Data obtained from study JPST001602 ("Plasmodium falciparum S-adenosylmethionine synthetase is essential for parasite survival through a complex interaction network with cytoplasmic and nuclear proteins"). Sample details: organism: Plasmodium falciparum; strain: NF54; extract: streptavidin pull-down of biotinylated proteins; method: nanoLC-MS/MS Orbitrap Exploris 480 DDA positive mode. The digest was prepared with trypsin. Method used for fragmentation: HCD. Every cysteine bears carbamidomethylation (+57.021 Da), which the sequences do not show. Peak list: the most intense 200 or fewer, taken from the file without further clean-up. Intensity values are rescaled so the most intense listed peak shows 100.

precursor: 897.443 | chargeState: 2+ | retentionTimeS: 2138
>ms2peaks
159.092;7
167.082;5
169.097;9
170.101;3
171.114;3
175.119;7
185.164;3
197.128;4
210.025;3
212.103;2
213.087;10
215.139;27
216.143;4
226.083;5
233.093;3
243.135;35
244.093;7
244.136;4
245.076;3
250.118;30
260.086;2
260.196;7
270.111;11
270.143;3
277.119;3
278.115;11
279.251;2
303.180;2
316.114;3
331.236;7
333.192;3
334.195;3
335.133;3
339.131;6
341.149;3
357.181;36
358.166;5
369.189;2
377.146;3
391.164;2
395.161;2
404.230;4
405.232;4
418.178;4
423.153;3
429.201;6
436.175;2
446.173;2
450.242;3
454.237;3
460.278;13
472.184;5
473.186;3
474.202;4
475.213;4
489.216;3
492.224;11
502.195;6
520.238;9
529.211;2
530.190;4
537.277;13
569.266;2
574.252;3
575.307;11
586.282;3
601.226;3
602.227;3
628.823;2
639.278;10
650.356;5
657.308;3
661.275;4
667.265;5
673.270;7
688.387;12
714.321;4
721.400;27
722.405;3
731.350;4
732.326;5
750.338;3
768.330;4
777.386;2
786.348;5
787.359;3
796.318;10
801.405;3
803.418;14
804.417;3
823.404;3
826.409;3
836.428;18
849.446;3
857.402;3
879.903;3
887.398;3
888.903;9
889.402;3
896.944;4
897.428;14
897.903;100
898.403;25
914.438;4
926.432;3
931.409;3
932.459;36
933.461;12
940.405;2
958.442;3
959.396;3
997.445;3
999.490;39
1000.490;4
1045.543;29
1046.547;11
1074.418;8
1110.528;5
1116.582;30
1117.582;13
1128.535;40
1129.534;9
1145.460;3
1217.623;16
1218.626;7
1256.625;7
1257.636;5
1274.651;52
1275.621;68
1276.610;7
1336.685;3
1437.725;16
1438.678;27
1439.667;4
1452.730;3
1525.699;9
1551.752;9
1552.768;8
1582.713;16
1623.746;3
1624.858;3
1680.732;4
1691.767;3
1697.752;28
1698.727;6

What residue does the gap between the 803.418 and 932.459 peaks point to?
A difference of 129.041 is observed; it matches glutamate (E), residue mass 129.043.

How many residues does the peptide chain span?
Residue count: 16.

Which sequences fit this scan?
{"LENYGTAIEDIDEAIK": "99%"}

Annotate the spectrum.
mz,ion
215.14,a2
216.14,a2 isotope
243.14,b2
244.14,b2 isotope
260.20,y2
316.11,internal DEA
331.24,y3
357.18,b3
429.20,internal AIED
460.28,y4
473.19,internal EDID
520.24,b4
575.31,y5
628.82,y12-H2O++
661.28,b6-NH3
688.39,y6
731.35,b7-H2O
732.33,b7-NH3
803.42,y7
804.42,y7 isotope
914.44,y8-H2O
932.46,y8
933.46,y8 isotope
1045.54,y9
1046.55,y9 isotope
1116.58,y10
1117.58,y10 isotope
1217.62,y11
1218.63,y11 isotope
1256.63,y12-H2O
1257.64,y12-H2O isotope
1274.65,y12
1437.73,y13
1551.75,y14
1552.77,y14 isotope

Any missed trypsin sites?
It has none.

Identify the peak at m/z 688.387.
Ion: y6. m/z: 688.387. Corresponds to the last 6 residues (IDEAIK), charge 1+.

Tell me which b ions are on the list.
b2, b3 and b4.